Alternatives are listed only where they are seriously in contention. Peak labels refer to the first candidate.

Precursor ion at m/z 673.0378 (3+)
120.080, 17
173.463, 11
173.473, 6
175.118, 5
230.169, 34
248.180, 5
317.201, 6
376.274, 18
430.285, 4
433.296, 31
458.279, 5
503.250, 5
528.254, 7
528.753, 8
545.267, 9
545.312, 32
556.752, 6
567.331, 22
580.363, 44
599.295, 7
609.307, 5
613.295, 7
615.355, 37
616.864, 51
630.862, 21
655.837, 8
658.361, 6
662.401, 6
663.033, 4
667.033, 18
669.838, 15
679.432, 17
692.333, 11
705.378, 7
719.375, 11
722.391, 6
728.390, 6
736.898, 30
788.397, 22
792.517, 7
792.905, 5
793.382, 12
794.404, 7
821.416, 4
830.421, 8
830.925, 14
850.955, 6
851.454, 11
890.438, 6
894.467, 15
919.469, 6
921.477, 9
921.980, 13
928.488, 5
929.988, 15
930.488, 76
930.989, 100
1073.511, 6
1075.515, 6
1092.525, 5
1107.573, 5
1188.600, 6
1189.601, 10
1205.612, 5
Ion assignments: none
Top candidate: unknown

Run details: Source organism: Thermochaetoides thermophila. Proteins were digested with trypsin. Spectra were acquired by HCD fragmentation; the instrument was Q Exactive Plus.